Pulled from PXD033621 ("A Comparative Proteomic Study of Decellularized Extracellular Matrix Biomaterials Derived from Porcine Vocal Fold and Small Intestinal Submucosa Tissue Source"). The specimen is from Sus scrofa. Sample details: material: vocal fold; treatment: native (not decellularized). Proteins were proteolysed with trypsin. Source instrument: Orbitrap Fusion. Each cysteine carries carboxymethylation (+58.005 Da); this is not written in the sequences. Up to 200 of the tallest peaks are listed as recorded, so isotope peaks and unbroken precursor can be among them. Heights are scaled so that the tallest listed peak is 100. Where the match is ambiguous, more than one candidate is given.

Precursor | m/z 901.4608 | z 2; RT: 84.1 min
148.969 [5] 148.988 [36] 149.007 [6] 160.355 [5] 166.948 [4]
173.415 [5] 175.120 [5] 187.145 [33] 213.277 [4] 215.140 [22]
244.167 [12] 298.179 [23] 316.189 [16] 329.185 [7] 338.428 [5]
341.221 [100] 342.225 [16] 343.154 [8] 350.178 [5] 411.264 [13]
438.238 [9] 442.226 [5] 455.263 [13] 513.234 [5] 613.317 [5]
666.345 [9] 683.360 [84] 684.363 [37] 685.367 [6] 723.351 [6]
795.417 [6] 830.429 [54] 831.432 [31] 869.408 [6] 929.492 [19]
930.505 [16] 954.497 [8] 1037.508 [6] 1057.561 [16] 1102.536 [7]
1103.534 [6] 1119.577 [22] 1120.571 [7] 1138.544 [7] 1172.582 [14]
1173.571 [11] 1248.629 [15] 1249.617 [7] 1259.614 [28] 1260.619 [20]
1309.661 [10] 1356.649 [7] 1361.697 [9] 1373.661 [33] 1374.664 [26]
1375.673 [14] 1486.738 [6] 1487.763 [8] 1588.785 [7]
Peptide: TLTLNSDQVFPMNPPK (99%)
Calculated monoisotopic mass: 1800.9080 Da
Mass error: -0.5 ppm
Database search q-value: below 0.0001
Residues whose order the peaks leave open: T1-L2, P11-M12, P15-K16
Ion assignments:
mz,ion
341.22,y3
683.36,y6
830.43,y7
684.36,y6 isotope
187.15,a2
1373.66,y12
831.43,y7 isotope
1259.61,y11
1374.66,y12 isotope
298.18,b3-H2O
1119.58,b10
215.14,b2
1260.62,y11 isotope
929.49,y8
1057.56,y9
342.23,y3 isotope
316.19,b3
1172.58,y10
1375.67,y12 2nd isotope
411.26,b4-H2O
455.26,y4
244.17,y2
438.24,y4-NH3
954.50,b9-H2O
1102.54,b10-NH3
1356.65,y12-NH3
1120.57,b10 isotope
329.19,internal TLN
1486.74,y13
1103.53,b10-NH3 isotope
685.37,y6 2nd isotope
613.32,b6-NH3